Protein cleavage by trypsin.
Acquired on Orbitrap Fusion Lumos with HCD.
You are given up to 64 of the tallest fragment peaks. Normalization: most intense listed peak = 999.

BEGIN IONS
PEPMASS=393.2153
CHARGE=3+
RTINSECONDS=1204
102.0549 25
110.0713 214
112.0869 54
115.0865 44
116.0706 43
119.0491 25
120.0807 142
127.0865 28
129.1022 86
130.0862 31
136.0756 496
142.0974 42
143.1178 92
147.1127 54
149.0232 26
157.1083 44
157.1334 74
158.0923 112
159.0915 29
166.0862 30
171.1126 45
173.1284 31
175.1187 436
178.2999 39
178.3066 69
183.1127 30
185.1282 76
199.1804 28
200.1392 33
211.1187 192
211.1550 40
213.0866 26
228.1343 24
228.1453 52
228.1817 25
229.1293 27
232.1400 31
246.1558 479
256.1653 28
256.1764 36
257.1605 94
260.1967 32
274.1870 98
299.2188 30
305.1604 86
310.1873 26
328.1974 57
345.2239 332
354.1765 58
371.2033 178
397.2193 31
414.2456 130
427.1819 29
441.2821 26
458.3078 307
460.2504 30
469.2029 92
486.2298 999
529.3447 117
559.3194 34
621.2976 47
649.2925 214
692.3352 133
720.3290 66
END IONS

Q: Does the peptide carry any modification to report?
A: No modifications to list.

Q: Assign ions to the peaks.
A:
y1: 175.12
y2: 274.19
y3: 345.22
y4: 458.31
y5: 529.34
b2: 256.18
b3: 371.20
b4: 486.23
b5: 649.29
b6: 720.33
y1-H2O: 157.11
y1-NH3: 158.09
y2-NH3: 257.16
y3-NH3: 328.20
y4-NH3: 441.28
b2-NH3++: 120.08
b3-NH3: 354.18
b4-NH3: 469.20
a2: 228.18
a5: 621.30
a6: 692.34
int. AV-CO: 143.12
int. AL-CO: 157.13
int. AV: 171.11
int. AL: 185.13
int. ALA: 256.17
imm. R-NH3: 112.09
imm. Y: 136.08

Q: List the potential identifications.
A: {"RVDDYALAVR": "99%"}

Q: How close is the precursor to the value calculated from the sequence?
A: We calculate m/z 393.2157, so the error is -0.9 ppm.